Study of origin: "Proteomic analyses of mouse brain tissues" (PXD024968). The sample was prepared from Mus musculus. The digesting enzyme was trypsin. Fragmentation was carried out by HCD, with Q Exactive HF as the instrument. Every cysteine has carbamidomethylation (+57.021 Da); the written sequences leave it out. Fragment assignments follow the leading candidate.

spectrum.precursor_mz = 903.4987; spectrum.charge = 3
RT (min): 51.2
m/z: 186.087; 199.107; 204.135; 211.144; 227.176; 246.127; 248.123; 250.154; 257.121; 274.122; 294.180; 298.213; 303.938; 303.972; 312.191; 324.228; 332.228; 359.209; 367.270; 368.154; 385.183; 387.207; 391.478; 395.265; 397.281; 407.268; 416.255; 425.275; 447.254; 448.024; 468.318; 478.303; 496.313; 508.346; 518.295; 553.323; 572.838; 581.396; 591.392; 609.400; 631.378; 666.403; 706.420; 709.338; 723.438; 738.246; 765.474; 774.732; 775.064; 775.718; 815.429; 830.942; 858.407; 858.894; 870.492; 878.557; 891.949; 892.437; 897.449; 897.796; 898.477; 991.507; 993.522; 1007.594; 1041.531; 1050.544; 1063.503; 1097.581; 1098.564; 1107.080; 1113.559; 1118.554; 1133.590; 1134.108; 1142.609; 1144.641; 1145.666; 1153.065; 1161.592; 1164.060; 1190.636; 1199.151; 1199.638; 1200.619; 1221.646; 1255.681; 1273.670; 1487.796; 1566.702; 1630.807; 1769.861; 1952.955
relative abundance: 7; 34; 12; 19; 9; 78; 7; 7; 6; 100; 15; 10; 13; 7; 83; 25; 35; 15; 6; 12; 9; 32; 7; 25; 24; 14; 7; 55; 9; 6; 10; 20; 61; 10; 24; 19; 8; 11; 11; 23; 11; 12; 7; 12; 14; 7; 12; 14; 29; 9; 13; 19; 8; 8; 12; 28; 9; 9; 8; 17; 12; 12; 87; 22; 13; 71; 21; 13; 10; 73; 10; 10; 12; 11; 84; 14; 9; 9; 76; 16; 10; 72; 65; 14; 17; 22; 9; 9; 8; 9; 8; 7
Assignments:
204.135,y2
332.228,y3
447.254,y4
518.295,y5
631.378,y6
1221.646,y11
830.942,y15++
993.522,y18++
1050.544,y19++
1107.080,y20++
1142.609,y21++
1199.151,y22++
1255.681,y23++
199.107,b2
312.191,b3
425.275,b4
496.313,b5
609.400,b6
723.438,b7
1487.796,b14
1041.531,y19-H2O++
1098.564,y20-NH3++
1133.590,y21-H2O++
1134.108,y21-NH3++
1190.636,y22-NH3++
294.180,b3-H2O
407.268,b4-H2O
478.303,b5-H2O
591.392,b6-H2O
706.420,b7-NH3
397.281,a4
468.318,a5
211.144,internal PI
227.176,internal IL
298.213,internal ILA
324.228,internal PIL
395.265,internal PILA
508.346,internal PILAI
Likeliest peptide: TPILAINPIDRPGEPENLHIADKGK
Conf.: near certain, 99%
PTMs: none
Precursor mass error: +3.2 ppm
Share of listed intensity explained: 54%
Bond coverage: 13 of 24
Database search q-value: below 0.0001
Source protein: Titin (Ttn, A2ASS6)
Position in protein: 19879-19903
Species: Mus musculus
Measured neutral mass: 2707.474 Da
Residues the ladder does not order: T1-P2, P8-D10, R11-E14, P15-H19, G24-K25